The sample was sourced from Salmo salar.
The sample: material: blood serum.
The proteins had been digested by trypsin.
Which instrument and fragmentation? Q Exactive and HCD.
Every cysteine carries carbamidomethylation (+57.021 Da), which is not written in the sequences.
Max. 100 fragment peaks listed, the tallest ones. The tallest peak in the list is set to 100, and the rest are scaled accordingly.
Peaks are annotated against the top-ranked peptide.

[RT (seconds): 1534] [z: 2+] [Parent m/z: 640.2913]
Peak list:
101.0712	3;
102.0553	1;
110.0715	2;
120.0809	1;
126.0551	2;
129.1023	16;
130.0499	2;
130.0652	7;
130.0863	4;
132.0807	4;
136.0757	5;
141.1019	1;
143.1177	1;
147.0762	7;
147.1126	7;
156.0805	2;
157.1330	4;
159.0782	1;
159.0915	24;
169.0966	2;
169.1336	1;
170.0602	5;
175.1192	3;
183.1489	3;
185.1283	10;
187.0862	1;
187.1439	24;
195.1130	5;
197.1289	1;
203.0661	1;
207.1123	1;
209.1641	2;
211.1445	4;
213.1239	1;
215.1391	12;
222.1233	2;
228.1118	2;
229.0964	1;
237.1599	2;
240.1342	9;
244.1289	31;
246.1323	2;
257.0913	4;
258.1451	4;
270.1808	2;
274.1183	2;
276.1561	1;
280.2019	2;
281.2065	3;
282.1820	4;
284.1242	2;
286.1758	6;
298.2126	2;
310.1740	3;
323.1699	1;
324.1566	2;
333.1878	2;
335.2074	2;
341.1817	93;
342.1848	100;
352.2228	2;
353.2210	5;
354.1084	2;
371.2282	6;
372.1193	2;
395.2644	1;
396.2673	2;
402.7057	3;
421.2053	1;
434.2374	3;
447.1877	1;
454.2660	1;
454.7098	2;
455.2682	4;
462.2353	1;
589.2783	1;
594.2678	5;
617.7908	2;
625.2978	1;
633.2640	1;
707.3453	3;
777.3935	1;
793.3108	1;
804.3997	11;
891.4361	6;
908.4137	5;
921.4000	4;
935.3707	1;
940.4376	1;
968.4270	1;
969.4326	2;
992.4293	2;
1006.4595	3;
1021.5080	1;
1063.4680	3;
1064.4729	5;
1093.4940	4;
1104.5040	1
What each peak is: 159.0915: imm. W; 175.1192: y1; 274.1183: b2; 333.1878: y3; 402.7057: y7²⁺; 434.2374: y4; 594.2678: y5; 707.3453: y6; 804.3997: y7; 891.4361: y8; 1006.4595: y9; 1093.4940: y10
Suggested sequence: WSDSPLCTASR (confidence 0.90)
Modifications: only the fixed ones
Formula: C53H82N16O19S
Monoisotopic mass: 1278.5663 Da
Intensity explained: 12%
Bond coverage: 9 of 10
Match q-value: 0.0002
Organism: Salmo salar
Measured neutral mass: 1278.568 Da
Order not shown by the fragments: A9-S10